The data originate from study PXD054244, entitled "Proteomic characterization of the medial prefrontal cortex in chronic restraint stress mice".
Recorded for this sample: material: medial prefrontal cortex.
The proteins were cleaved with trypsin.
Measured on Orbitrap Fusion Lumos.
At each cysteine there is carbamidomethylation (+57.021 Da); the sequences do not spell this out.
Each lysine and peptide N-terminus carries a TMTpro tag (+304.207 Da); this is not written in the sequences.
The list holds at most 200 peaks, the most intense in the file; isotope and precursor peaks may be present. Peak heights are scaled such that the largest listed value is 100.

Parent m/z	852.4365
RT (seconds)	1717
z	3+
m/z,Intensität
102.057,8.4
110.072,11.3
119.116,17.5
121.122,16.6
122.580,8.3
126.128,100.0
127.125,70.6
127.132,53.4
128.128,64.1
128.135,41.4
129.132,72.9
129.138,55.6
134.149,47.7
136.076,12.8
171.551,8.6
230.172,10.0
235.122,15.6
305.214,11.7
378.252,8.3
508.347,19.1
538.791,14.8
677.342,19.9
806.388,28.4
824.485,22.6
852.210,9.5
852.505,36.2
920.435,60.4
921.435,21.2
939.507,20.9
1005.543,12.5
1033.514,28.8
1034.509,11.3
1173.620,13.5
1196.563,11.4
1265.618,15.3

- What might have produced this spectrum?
  NEEENIYSVPHDSTQGK 99%

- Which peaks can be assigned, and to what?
  508.347 is y2, 824.485 is y5, 939.507 is y6, 538.791 is y7^2, 1173.620 is y8, 677.342 is b3, 806.388 is b4, 920.435 is b5, 1033.514 is b6, 1196.563 is b7, 1265.618 is b8-H2O, 235.122 is internal PH, 102.057 is immonium E, 110.072 is immonium H, 136.076 is immonium Y, 305.214 is whole tag, 126.128 is reporter, 127.125 is reporter, 127.132 is reporter, 128.128 is reporter, 128.135 is reporter, 129.132 is reporter, 129.138 is reporter, 134.149 is reporter, 921.435 is b5+i, 1034.509 is b6+i